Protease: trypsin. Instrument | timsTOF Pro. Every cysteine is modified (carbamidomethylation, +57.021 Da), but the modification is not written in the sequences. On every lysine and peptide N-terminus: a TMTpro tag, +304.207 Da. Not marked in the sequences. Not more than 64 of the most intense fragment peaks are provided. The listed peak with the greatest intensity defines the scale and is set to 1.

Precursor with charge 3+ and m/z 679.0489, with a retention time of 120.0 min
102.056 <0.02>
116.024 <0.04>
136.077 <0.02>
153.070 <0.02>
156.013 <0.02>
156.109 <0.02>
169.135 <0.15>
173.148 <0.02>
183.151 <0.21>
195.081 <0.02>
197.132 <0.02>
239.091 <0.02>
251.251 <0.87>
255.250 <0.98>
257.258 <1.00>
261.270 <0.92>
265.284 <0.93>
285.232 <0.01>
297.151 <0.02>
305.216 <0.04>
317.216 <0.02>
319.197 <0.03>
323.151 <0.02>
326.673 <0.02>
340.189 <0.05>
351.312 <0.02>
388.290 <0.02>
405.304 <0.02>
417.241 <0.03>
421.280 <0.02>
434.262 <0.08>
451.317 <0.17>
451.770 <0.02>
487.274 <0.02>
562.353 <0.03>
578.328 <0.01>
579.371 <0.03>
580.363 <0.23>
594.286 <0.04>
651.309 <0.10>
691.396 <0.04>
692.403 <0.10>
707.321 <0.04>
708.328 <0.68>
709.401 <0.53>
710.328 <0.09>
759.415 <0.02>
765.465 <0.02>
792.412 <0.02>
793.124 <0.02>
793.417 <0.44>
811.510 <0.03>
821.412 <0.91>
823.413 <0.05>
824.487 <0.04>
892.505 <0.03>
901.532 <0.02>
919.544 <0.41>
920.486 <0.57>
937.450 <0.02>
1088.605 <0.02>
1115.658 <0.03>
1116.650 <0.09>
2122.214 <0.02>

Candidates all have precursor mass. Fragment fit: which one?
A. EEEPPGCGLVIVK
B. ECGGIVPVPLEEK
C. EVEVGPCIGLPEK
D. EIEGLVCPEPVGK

Final answer: B, ECGGIVPVPLEEK. Compare the matched b and y ions: 2 for A, 11 for B, 3 for C and 2 for D.

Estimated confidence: 0.99
Peak assignments: 821.412 b5 | 708.328 b4 | 920.486 b6 | 709.401 y3 | 793.417 a5 | 919.544 y5 | 580.363 y2 | 451.317 y1 | 651.309 b3 | 434.262 b1 | 594.286 b2 | 691.396 y3-H2O | 305.216 cleaved tag | 562.353 y2-H2O | 1115.658 y7 | 102.056 imm(E) | 901.532 y5-H2O